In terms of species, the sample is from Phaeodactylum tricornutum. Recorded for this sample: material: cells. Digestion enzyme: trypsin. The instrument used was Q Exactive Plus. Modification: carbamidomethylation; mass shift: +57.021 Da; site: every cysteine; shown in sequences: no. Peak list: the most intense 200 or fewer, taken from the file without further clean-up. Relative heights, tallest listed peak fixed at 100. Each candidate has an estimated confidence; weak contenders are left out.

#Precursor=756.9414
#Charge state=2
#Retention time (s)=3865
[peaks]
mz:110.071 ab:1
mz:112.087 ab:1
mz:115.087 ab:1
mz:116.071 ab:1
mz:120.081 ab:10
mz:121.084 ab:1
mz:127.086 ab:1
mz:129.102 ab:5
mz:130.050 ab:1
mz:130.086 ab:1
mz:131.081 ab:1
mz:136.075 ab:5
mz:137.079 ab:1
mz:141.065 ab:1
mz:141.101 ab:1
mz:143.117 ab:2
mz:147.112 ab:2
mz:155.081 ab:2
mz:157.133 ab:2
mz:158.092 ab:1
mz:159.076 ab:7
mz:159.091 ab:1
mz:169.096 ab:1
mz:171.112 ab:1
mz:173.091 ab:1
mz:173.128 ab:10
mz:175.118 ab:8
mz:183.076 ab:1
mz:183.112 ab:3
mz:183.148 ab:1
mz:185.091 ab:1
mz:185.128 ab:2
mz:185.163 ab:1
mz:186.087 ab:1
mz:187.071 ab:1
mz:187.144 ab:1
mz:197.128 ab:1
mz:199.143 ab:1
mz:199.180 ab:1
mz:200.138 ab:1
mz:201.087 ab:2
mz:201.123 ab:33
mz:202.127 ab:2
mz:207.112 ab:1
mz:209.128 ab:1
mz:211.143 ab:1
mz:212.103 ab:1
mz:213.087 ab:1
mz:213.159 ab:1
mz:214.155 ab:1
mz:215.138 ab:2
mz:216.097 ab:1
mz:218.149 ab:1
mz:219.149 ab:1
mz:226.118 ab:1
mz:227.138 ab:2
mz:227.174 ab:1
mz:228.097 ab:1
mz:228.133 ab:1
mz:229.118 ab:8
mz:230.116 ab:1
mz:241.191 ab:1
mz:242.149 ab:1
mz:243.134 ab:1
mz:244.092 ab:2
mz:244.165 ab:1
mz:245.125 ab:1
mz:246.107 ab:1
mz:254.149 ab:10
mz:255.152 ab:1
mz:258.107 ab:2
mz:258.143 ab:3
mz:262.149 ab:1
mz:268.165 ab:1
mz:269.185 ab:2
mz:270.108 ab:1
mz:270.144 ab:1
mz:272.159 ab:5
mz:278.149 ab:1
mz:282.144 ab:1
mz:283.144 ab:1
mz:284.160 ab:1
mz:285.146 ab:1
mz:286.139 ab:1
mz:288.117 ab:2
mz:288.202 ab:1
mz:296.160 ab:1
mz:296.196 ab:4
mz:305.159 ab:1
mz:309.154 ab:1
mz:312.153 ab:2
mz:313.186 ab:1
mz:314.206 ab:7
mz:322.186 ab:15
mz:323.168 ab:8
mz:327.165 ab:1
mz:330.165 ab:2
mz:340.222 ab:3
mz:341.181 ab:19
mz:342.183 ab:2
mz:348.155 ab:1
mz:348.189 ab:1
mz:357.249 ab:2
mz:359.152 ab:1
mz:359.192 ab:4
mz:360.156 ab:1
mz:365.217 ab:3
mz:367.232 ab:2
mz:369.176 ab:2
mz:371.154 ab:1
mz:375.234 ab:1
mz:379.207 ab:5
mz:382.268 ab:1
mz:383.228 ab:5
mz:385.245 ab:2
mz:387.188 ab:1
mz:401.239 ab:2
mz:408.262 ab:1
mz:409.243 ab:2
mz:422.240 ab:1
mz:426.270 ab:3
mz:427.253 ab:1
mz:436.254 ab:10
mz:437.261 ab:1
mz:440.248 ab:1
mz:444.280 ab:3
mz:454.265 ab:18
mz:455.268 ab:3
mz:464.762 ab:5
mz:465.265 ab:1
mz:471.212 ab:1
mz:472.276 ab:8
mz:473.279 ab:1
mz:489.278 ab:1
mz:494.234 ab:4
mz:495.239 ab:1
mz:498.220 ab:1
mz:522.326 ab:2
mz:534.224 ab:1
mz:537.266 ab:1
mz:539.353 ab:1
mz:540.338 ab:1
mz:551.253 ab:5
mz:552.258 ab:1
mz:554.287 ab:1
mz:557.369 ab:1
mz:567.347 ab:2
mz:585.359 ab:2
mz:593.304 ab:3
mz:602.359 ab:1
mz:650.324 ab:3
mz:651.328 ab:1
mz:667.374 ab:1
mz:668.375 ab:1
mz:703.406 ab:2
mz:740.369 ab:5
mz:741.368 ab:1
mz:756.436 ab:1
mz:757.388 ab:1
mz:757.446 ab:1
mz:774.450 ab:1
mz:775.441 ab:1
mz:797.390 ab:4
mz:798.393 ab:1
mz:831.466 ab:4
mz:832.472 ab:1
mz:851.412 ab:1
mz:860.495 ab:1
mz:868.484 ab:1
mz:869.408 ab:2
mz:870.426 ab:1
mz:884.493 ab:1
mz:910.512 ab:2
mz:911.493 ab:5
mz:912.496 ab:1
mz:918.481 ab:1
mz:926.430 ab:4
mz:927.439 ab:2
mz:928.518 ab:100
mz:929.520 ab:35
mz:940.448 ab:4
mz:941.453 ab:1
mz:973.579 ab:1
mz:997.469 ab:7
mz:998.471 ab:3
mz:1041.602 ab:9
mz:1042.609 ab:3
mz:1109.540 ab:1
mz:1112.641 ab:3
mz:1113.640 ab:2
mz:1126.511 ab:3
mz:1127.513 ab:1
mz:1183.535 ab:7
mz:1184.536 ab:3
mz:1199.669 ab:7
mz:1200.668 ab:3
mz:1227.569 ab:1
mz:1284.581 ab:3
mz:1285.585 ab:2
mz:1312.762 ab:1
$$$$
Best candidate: SLLSAIPGATINLSR
Confidence: 0.99
Mods: none; Calculated mass: 1511.8671 Da; Error: +0.7 ppm; Bond coverage: 13 of 14; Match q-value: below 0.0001; Source protein: Uncharacterized protein (PHATRDRAFT_49618, B7GB85); Position in protein: 826-840; Protein's organism: Phaeodactylum tricornutum; Order taken from the database: S1-L2
Fragment ions: imm(R-NH3) 112.087; internal PG-CO 127.086; internal SA-CO 131.081; internal SA-H2O 141.065; internal PG 155.081; internal AI-CO 157.133; y1-NH3+ 158.092; internal SA 159.076; internal AT 173.091; a2+ 173.128; y1+ 175.118; b2-H2O+ 183.112; internal IP-CO 183.148; internal AI 185.128; internal TI-CO 187.144; internal TI-H2O 197.128; internal LL-CO 199.180; internal IN-CO 200.138; b2+ 201.123; b2+ 13C 202.127; internal IP 211.143; internal TI 215.138; internal PGA 226.118; internal LL 227.174; internal IN 228.133; y2-NH3+ 245.125; internal LSA-H2O 254.149; internal LSA-H2O 13C 255.152; y2+ 262.149; internal IPG 268.165; internal LSA 272.159; b3-H2O+ 296.196; b3+ 314.206; internal PGAT 327.165; y3+ 375.234; b4-H2O+ 383.228; internal LLSA 385.245; b4+ 401.239; internal PGATI 440.248; a5+ 444.280; b5-H2O+ 454.265; b5-H2O+ 13C 455.268; y9++ 464.762; y9++ 13C 465.265; b5+ 472.276; b5+ 13C 473.279; y4+ 489.278; b6-H2O+ 567.347; b6+ 585.359; y5+ 602.359; y6+ 703.406; y7+ 774.450; y8+ 831.466; y8+ 13C 832.472; y9-H2O+ 910.512; y9-NH3+ 911.493; y9-NH3+ 13C 912.496; y9+ 928.518; y9+ 13C 929.520; y10+ 1041.602; y10+ 13C 1042.609; y11+ 1112.641; y11+ 13C 1113.640; y12+ 1199.669; y12+ 13C 1200.668; y13+ 1312.762